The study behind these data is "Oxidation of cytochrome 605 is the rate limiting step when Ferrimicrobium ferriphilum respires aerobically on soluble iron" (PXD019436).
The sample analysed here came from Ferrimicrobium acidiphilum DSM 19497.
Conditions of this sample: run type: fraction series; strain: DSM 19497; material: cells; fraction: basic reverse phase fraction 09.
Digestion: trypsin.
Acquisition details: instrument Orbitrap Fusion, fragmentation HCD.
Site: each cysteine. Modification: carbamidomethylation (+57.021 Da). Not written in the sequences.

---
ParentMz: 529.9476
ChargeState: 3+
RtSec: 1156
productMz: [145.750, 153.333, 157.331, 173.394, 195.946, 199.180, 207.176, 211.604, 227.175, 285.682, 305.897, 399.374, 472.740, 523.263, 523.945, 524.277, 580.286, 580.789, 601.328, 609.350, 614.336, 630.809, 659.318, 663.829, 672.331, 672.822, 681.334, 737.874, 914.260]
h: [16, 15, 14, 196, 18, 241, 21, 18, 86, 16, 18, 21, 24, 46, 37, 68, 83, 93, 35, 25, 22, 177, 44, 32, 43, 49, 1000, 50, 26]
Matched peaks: 472.740 -> y8^2+ | 523.263 -> y9^2+ +T | 580.286 -> y10^2+ +N | 630.809 -> y11^2+ +T | 681.334 -> y12^2+ +T | 737.874 -> y13^2+ +I | 227.175 -> b2 +LI | 609.350 -> y5-NH3 | 672.331 -> y12-H2O^2+ | 672.822 -> y12-NH3^2+ | 199.180 -> a2 | 523.945 -> precursor-H2O^3+ | 524.277 -> precursor-H2O^3+ 13C | 580.789 -> y10^2+ 13C
Peptide matches: {"LITTNTSCAPTRPR": "90%"}
PTMs: only the fixed ones | Formula: C65H114N22O22S | Monoisotopic mass: 1586.8199 Da | Error: +0.7 ppm | Explained intensity: 80% | Species: Ferrimicrobium acidiphilum | Peptide ends: one end was not made by the enzyme | Order taken from the database: S7-R14